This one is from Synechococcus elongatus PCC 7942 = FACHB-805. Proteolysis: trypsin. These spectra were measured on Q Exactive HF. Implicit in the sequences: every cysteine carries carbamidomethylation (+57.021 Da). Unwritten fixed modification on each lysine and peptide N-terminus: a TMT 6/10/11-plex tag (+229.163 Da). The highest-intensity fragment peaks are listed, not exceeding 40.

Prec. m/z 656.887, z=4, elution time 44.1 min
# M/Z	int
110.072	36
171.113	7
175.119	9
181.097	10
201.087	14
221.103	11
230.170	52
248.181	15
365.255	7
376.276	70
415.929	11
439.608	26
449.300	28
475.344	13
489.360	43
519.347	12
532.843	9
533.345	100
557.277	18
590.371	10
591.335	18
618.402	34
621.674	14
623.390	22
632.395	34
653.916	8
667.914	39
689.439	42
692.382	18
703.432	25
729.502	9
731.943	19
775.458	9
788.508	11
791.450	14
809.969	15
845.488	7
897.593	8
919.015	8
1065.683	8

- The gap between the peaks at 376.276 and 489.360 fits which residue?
  The observed gap, 113.084, agrees with the residue mass of leucine or isoleucine (L/I), 113.084.

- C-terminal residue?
  That is lysine (K).

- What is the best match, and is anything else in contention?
  AAKPAPAPTAAGSSAEVAELK (prob. 99%)

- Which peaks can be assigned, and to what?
  m/z 376.28: y1 +K
m/z 489.36: y2 +L
m/z 618.40: y3 +E
m/z 689.44: y4 +A
m/z 788.51: y5 +V
m/z 729.50: b3 +AAK
m/z 365.26: b3++
m/z 897.59: b5 +PA
m/z 449.30: b5++
m/z 1065.68: b7 +PA
m/z 533.35: b7++
m/z 632.40: b9++ +PT
m/z 667.91: b10++ +A
m/z 703.43: b11++ +A
m/z 731.94: b12++ +G
m/z 775.46: b13++ +S
m/z 919.02: b16++ +SAE
m/z 623.39: b9-H2O++
m/z 809.97: b14-H2O++
m/z 845.49: b15-H2O++
m/z 171.11: internal-VA
m/z 201.09: internal-AE
m/z 230.17: tag ion

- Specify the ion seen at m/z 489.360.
  The annotation at m/z 489.360 is y2, which stands for the last 2 residues (LK), charge 1+.